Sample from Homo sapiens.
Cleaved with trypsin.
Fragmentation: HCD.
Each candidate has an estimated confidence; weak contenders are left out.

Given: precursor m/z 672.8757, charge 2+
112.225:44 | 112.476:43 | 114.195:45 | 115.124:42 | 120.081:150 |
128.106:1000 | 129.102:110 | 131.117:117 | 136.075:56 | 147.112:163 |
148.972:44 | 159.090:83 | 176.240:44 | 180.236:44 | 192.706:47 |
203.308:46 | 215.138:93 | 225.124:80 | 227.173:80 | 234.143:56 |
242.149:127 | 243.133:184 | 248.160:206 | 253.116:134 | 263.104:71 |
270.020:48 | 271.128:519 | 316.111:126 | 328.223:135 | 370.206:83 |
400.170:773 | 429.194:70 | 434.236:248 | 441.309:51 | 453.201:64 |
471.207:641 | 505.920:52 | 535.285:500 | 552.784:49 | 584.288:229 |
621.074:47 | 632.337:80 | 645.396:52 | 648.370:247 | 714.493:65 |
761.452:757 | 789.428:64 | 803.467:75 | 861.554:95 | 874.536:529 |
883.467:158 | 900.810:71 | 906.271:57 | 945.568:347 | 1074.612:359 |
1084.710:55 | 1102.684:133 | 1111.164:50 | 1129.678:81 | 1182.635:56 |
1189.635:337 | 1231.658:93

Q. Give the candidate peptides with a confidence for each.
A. [+42.0106]-IDEAILITWTK
Est. probability: 0.99

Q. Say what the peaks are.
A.
147.112: y1 +K
248.160: y2 +T
434.236: y3 +W
535.285: y4 +T
648.370: y5 +I
761.452: y6 +L
874.536: y7 +I
945.568: y8 +A
1074.612: y9 +E
1189.635: y10 +D
271.128: b2 +[+42.0106]-ID
400.170: b3 +E
471.207: b4 +A
584.288: b5 +I
129.102: y1-H2O
253.116: b2-H2O
453.201: b4-H2O
128.106: a1
243.133: a2
215.138: int IT
227.173: int IL
316.111: int DEA
328.223: int LIT
429.194: int DEAI
159.090: imm(W)

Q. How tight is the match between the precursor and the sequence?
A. Referenced to the computed m/z of 672.8741, the error is +2.4 ppm.

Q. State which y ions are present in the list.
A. y1, y2, y3, y4, y5, y6, y7, y8, y9 and y10.

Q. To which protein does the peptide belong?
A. Hexokinase-1 (HK1, P19367), residues 163 to 173.

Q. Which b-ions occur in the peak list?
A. b2, b3, b4 and b5.